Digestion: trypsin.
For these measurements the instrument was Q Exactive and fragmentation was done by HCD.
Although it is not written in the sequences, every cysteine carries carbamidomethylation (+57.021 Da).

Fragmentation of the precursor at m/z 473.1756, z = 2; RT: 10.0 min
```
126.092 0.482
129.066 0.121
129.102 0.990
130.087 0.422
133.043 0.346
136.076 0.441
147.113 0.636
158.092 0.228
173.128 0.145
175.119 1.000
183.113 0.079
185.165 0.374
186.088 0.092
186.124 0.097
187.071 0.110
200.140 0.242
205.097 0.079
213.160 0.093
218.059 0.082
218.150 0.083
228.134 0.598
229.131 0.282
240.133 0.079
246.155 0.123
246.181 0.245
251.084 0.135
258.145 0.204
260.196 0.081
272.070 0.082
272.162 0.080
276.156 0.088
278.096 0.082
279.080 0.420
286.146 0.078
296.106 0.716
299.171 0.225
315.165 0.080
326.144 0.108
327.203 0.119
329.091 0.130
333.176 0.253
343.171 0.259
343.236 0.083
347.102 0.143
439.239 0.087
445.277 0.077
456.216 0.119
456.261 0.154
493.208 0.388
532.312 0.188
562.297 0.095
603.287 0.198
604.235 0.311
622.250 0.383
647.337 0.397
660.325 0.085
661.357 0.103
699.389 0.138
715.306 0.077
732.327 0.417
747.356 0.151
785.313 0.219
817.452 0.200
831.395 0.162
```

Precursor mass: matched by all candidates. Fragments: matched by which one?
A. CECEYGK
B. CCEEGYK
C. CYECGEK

Option C. Matched ions (b and y): 2 for A, 2 for B and 6 for C.

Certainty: 0.99
Matched peaks: 129.102 -> y1-H2O, 296.106 -> a2, 147.113 -> y1, 136.076 -> immonium Y, 130.087 -> y1-NH3, 493.208 -> y4, 622.250 -> y5, 133.043 -> a1, 604.235 -> y5-H2O, 333.176 -> y3, 785.313 -> y6, 258.145 -> y2-H2O, 347.102 -> internal ECG, 329.091 -> internal ECG-H2O, 276.156 -> y2, 315.165 -> y3-H2O